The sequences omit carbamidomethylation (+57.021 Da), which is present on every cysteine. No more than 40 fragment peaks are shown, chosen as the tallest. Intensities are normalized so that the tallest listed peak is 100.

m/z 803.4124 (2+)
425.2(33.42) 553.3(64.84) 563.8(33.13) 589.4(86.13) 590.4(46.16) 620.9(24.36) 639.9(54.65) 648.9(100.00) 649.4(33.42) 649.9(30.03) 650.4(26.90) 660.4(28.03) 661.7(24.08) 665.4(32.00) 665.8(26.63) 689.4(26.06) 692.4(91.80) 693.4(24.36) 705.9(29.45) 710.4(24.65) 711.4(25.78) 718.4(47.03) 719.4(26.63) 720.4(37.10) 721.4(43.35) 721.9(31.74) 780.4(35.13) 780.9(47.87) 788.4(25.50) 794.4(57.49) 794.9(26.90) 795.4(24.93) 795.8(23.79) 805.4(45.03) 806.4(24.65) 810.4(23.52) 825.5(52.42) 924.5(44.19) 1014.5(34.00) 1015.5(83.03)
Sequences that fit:
  AVAVAERVQEKDSGF - almost certain
Modified residues: none
Elemental formula: C69H112N20O24
Calculated mass: 1604.8158 Da
Error: -3.5 ppm
Explained intensity: 17%
Backbone bonds with an ion: 5 of 14
Protein match: Retinaldehyde-binding protein 1 (RLBP1, P12271)
Position in protein: 81-95
Species: Homo sapiens
Stretches of unproven order: A1-V2, A3-V8, D12-F15
Annotation:
425.2(33.42) [y4] 553.3(64.84) [y5] 563.8(33.13) [n/a] 589.4(86.13) [n/a] 590.4(46.16) [n/a] 620.9(24.36) [n/a] 639.9(54.65) [n/a] 648.9(100.00) [n/a] 649.4(33.42) [n/a] 649.9(30.03) [n/a] 650.4(26.90) [n/a] 660.4(28.03) [n/a] 661.7(24.08) [n/a] 665.4(32.00) [n/a] 665.8(26.63) [n/a] 689.4(26.06) [n/a] 692.4(91.80) [n/a] 693.4(24.36) [n/a] 705.9(29.45) [n/a] 710.4(24.65) [n/a] 711.4(25.78) [n/a] 718.4(47.03) [y13²⁺] 719.4(26.63) [n/a] 720.4(37.10) [n/a] 721.4(43.35) [n/a] 721.9(31.74) [n/a] 780.4(35.13) [n/a] 780.9(47.87) [n/a] 788.4(25.50) [n/a] 794.4(57.49) [prec-H2O²⁺] 794.9(26.90) [n/a] 795.4(24.93) [n/a] 795.8(23.79) [n/a] 805.4(45.03) [n/a] 806.4(24.65) [n/a] 810.4(23.52) [y7] 825.5(52.42) [n/a] 924.5(44.19) [b9] 1014.5(34.00) [n/a] 1015.5(83.03) [n/a]

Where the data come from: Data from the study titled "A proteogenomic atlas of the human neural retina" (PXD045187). Material from Homo sapiens was analysed. Enzyme: chymotrypsin. Analysis was carried out on timsTOF Pro 2. Fragment m/z values are accurate only to about 0.5.